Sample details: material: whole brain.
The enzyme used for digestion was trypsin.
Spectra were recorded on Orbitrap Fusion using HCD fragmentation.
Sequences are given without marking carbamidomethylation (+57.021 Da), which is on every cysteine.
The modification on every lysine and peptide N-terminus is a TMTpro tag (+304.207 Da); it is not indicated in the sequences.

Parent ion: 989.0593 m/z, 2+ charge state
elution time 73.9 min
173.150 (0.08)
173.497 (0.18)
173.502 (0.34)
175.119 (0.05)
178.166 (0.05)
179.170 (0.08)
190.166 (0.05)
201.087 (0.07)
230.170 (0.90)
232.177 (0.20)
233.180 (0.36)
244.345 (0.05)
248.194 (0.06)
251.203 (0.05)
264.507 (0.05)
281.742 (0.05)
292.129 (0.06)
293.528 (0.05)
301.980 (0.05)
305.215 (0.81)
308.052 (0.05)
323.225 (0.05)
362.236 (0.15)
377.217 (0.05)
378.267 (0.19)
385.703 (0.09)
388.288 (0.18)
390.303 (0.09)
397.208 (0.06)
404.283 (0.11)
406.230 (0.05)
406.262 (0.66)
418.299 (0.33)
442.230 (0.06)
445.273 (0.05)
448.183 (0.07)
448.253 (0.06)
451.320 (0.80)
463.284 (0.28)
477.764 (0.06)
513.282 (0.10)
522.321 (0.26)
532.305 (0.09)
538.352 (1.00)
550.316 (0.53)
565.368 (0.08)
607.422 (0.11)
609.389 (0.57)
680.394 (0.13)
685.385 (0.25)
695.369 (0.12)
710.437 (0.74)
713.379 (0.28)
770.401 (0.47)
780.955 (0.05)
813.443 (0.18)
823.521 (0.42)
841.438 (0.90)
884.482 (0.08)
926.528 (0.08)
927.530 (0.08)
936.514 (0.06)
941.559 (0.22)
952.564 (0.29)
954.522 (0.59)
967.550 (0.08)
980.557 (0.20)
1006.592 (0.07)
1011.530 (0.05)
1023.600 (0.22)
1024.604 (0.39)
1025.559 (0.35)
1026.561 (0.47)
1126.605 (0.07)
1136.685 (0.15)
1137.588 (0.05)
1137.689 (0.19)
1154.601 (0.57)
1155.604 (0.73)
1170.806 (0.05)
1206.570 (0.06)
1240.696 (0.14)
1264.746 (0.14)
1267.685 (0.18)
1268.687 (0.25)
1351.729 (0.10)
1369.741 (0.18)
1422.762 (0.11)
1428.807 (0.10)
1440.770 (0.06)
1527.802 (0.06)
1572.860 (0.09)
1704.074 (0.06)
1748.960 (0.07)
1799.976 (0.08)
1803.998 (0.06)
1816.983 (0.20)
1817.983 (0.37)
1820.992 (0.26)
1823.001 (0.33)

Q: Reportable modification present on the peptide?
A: No modifications to list.

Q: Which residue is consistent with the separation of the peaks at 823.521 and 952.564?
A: Peak-to-peak difference 129.043; matches glutamate (E), residue mass 129.043.

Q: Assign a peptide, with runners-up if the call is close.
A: TGSYGALAEITASK 99%

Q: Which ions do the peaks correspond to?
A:
y1 +K 451.320
y2 +S 538.352
y3 +A 609.389
y4 +T 710.437
y5 +I 823.521
y6 +E 952.564
y7 +A 1023.600
y8 +L 1136.685
y10 +GA 1264.746
b1 +T 406.262
b2 +G 463.284
b3 +S 550.316
b4 +Y 713.379
b5 +G 770.401
b6 +A 841.438
b7 +L 954.522
b8 +A 1025.559
b9 +E 1154.601
b10 +I 1267.685
b2-H2O 445.273
b3-H2O 532.305
b4-H2O 695.369
b7-H2O 936.514
a1 378.267
a3 522.321
a4 685.385
a6 813.443
a7 926.528
a9 1126.605
prec-NH3²⁺ 980.557
internal AE 201.087
internal YGA 292.129
tag ion 305.215
a7+i 927.530
y8+i 1137.689
b9+i 1155.604
b10+i 1268.687

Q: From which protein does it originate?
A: Protein phosphatase 1 regulatory subunit 12A (Ppp1r12a, Q10728), residues 443 to 456.